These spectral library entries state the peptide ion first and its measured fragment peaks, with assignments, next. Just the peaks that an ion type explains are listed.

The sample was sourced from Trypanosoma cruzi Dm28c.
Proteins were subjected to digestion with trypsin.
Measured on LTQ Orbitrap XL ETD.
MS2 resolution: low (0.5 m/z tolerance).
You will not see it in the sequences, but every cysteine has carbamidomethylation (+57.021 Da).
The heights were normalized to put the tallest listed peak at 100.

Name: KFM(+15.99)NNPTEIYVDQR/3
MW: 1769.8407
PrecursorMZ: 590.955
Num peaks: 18
303.21 28 y2+
326.28 28 b5++
418.29 37 y3+
425.31 19 b7++
500.36 21 y4-NH3+
517.41 94 y4+
518.42 34 y4+ iso1
537.28 30 b4+
546.47 97 b9++
628.01 67 b10++
634.35 21 b5-NH3+
651.39 42 b5+
677.58 39 b11++
680.37 100 y5+
681.38 54 y5+ iso1
793.46 31 y6+
978.45 27 b8+
1091.47 21 b9+
Match confidence: secure, 99%

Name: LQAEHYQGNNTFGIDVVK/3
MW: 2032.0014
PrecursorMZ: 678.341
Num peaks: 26
242.06 9 b2+
345.20 6 y3+
460.24 12 y4+
521.38 8 b9++
573.32 19 y5+
578.39 13 b10++
619.96 48 b11-H2O++
628.93 74 b11++
630.25 92 y6+
631.35 25 y6+ iso1
646.51 9 y12++
742.33 8 b6+
777.44 100 y7+
778.45 40 y7+ iso1
787.55 11 b14++ or y14-H2O++
870.42 19 b7+
871.42 9 b7+ iso1
878.49 36 y8+
896.59 85 y16++
927.41 10 b8+
944.11 11 b17++
992.47 9 y9+
993.43 5 y9+ iso1
1041.44 12 b9+
1042.41 5 b9+ iso1
1163.53 4 y11+
Match confidence: secure, 99%

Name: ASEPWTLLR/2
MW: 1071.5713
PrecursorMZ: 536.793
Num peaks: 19
175.14 4 y1+
270.08 16 b3-H2O+
288.14 12 b3+ or y2+
344.71 5 y5++
393.31 68 y6++
401.26 8 y3+
402.36 1 y3+ iso1
457.78 16 y7++
501.26 6 y8++
502.45 21 y4+
571.33 2 b5+
672.35 2 b6+
688.41 9 y5+
689.43 3 y5+ iso1
785.44 100 y6+
786.44 28 y6+ iso1
898.50 3 b8+
914.53 6 y7+
915.47 2 y7+ iso1
Match confidence: secure, 99%

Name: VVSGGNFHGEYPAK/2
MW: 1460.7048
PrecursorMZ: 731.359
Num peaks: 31
315.19 15 y3+
478.27 20 y4+
479.22 7 y4+ iso1
589.01 10 y11++
607.40 3 y5+
623.47 11 y12-H2O++
632.48 100 y12++
643.33 3 b7-H2O+
644.34 7 b7-NH3+
645.43 3 b7-NH3+ iso1
661.34 4 b7+
664.37 21 y6+
665.42 9 y6+ iso1
682.14 17 y13++
781.34 3 b8-NH3+
798.44 9 b8+
799.36 4 b8+ iso1
801.43 20 y7+
802.47 8 y7+ iso1
855.53 2 b9+
948.46 6 y8+
984.51 19 b10+
985.49 7 b10+ iso1
1062.53 4 y9+
1147.44 17 b11+
1148.48 11 b11+ iso1
1176.57 3 y11+
1245.64 2 y12-H2O+
1263.53 19 y12+
1264.55 16 y12+ iso1
1315.71 4 b13+
Match confidence: secure, 99%

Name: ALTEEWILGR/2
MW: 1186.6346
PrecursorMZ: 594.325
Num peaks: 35
175.14 5 y1+
232.18 43 y2+
268.17 5 b3-H2O+
286.16 5 b3+
345.24 54 y3+
397.18 13 b4-H2O+
415.33 8 b4+
458.33 59 y4+
459.35 14 y4+ iso1
502.37 84 y8++
526.24 21 b5-H2O+
527.30 9 b5-H2O+ iso1
644.37 100 y5+
645.45 34 y5+ iso1
712.38 20 b6-H2O+
713.39 5 b6-H2O+ iso1
730.38 22 b6+
731.48 5 b6+ iso1
755.45 4 y6-H2O+
773.44 69 y6+
774.40 25 y6+ iso1
825.38 21 b7-H2O+
826.52 10 b7-H2O+ iso1
843.45 33 b7+
844.47 9 b7+ iso1
885.48 4 y7-NH3+
902.43 37 y7+
903.45 11 y7+ iso1
938.52 22 b8-H2O+
939.45 8 b8-H2O+ iso1
956.45 38 b8+
957.48 25 b8+ iso1
1003.50 57 y8+
1004.54 30 y8+ iso1
1013.54 7 b9+
Match confidence: secure, 99%